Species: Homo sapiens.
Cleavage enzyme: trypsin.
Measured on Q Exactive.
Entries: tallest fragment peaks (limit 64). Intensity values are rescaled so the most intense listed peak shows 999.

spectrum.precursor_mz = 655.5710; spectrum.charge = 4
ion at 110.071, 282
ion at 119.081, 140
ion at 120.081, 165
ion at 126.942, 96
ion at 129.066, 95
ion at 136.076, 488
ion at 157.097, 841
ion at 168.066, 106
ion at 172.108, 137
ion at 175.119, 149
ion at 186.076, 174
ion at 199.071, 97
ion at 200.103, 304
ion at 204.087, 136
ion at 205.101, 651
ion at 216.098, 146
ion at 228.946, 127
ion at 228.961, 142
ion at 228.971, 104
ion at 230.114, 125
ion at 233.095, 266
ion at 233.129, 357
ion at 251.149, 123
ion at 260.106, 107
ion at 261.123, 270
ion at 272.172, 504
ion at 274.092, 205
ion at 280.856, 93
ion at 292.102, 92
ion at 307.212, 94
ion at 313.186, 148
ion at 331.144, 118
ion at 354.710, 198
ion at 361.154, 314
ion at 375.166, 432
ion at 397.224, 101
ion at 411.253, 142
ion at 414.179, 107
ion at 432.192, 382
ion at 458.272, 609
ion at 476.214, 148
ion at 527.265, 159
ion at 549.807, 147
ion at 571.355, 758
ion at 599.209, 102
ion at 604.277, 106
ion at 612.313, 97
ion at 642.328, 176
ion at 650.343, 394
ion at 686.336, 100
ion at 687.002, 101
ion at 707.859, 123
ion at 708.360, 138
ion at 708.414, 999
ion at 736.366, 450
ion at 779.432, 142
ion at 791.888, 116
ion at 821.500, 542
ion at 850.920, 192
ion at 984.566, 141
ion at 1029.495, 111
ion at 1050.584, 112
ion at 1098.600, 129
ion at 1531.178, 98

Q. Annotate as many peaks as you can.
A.
  175.119 y1
  272.172 y2
  458.272 y4
  571.355 y5
  708.414 y6
  354.710 y6++
  821.500 y7
  411.253 y7++
  984.566 y8
  1098.600 y9
  549.807 y9++
  650.343 y11++
  707.859 y12++
  736.366 y13++
  850.920 y15++
  233.095 b2
  361.154 b3
  432.192 b4
  642.328 b6
  791.888 y14-NH3++
  1029.495 y18-NH3++
  414.179 b4-H2O
  527.265 b5-H2O
  205.101 a2
  172.108 int QA-CO
  200.103 int QA
  216.098 int NT
  230.114 int TQ
  233.129 int PY-CO
  251.149 int LH
  260.106 int MQ
  261.123 int PY
  313.186 int QAL
  331.144 int MQA
  375.166 int PYN
  476.214 int PYNT
  604.277 int PYNTQ
  110.071 immonium H
  136.076 immonium Y
  708.360 y12++ isotope

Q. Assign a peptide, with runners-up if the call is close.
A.
1. TMQALPYNTQGN(+0.98)SNNYLHLSVPR	high

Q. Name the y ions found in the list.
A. y1, y2, y4, y5, y6, y7, y8, y9, y11, y12, y13 and y15.

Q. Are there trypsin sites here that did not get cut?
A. No.

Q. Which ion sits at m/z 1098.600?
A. It is y9 at m/z 1098.600: the last 9 residues (NYLHLSVPR), charge 1+.